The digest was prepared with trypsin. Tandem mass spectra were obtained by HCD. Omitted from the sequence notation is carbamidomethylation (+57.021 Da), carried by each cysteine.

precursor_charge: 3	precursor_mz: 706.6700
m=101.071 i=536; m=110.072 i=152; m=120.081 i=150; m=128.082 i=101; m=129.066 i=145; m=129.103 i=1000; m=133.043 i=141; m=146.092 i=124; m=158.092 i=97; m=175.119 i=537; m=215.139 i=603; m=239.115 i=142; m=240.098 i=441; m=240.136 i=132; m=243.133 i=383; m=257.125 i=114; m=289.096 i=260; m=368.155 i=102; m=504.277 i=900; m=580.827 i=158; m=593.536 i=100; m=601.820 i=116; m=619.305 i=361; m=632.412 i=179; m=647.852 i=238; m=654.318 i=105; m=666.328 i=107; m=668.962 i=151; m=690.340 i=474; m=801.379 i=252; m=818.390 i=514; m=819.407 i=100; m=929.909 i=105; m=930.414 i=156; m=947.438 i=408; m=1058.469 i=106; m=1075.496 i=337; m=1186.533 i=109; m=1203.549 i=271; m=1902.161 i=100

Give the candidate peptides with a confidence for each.
LEQQCQKQQEQADSLER [0.99]

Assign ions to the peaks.
175.119  y1
504.277  y4
619.305  y5
690.340  y6
818.390  y7
947.438  y8
1075.496  y9
1203.549  y10
666.328  y11++
243.133  b2
158.092  y1-NH3
801.379  y7-NH3
930.414  y8-NH3
1058.469  y9-NH3
1186.533  y10-NH3
929.909  y15-NH3++
215.139  a2
257.125  int. QQ
289.096  int. QC
101.071  immonium Q
133.043  immonium C(cam)

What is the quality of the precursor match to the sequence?
Using the theoretical m/z of 706.6675, one obtains an error of +3.5 ppm.